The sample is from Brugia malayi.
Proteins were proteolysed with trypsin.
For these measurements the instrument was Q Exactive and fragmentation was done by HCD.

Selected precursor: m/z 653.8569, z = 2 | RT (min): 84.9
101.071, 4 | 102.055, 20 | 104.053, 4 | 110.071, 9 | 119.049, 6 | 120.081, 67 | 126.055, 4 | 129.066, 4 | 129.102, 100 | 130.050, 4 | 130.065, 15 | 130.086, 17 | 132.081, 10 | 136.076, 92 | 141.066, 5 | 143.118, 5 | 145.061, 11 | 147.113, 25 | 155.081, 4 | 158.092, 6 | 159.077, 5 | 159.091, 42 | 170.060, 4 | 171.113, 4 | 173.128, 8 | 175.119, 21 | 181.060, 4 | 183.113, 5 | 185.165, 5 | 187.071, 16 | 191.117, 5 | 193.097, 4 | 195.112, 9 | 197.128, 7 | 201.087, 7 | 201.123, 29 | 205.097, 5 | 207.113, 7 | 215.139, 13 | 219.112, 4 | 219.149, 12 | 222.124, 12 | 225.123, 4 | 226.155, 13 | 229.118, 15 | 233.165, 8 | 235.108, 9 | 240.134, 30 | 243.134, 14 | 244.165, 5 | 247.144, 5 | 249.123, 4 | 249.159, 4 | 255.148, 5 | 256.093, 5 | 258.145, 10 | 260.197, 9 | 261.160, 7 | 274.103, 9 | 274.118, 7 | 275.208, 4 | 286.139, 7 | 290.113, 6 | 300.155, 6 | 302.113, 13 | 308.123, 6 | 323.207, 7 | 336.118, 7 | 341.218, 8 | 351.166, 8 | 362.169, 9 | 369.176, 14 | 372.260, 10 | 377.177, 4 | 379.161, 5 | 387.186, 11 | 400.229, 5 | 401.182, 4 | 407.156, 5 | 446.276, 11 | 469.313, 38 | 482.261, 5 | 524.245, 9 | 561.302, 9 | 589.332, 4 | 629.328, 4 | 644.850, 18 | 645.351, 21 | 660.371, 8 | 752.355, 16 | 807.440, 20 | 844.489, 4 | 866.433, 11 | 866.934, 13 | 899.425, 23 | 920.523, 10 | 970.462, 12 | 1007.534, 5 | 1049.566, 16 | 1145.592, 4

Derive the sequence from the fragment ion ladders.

Precursor record: m/z 653.8569 | charge 2+ | neutral mass 1305.699 Da.

y ladder as read from the C-terminus, with water plus a proton (19.018) as the base:
y1 147.113: +128.095 = K
y2 260.197: +113.084 = L/I
y3 446.276: +186.079 = W
y4 561.302: +115.026 = D
y5 660.371: +99.069 = V
y6 807.440: +147.069 = F
y7 920.523: +113.083 = L/I
y8 1049.566: +129.043 = E
From the last y ion to the intact peptide (MH+): 257.14 = a mass that would fit E + K, or R + T

Reading from the N-terminal end, the b series starts at a proton (1.007):
b2 258.145: +257.138 = a mass that would fit E + K, or R + T
b3 387.186: +129.041 = E

Combined: [257.138]ELFVDWLK. These steps give only the mass of each gap. Each L may be isoleucine.

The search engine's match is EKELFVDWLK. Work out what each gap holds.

EK weighs 257.138, for the gap of 257.138.
Its calculated mass is 1305.697 Da, and the precursor gives 1305.699.

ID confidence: confident
Explained peaks: a1 at 102.055; imm F at 120.081; y1-H2O at 129.102; y1-NH3 at 130.086; y1 at 147.113; imm W at 159.091; b2-H2O at 240.134; b2 at 258.145; y2 at 260.197; FVD internal at 362.169; b3-H2O at 369.176; b3 at 387.186; VDW internal at 401.182; y3 at 446.276; b4-H2O at 482.261; y4 at 561.302; y9++ at 589.332; b5-H2O at 629.328; prec-H2O++ at 644.850; prec-H2O++ iso1 at 645.351; y5 at 660.371; y6 at 807.440; y7 at 920.523; y8 at 1049.566